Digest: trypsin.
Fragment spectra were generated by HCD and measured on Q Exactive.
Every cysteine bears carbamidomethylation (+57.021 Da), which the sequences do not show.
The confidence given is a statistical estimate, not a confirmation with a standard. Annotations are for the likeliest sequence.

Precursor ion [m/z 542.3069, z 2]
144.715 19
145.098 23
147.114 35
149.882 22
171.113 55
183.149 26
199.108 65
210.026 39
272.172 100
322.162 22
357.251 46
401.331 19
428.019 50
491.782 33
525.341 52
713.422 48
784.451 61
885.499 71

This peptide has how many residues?
It has 11 residues.

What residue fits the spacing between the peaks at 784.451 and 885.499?
Between the peaks lies a gap of 101.048, matching threonine (T), for which the residue mass is 101.048.

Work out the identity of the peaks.
* 147.114 = y1
* 357.251 = y3
* 525.341 = y5
* 713.422 = y7
* 784.451 = y8
* 885.499 = y9
* 491.782 = y10²⁺
* 199.108 = b2
* 171.113 = a2

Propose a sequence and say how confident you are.
TPTASTPAPIK - 99%

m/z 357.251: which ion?
For m/z 357.251, the assignment is y3: the last 3 residues (PIK), charge 1+.

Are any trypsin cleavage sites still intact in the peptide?
None were missed.

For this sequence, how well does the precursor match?
With a calculated m/z of 542.3059, the error comes to +1.9 ppm.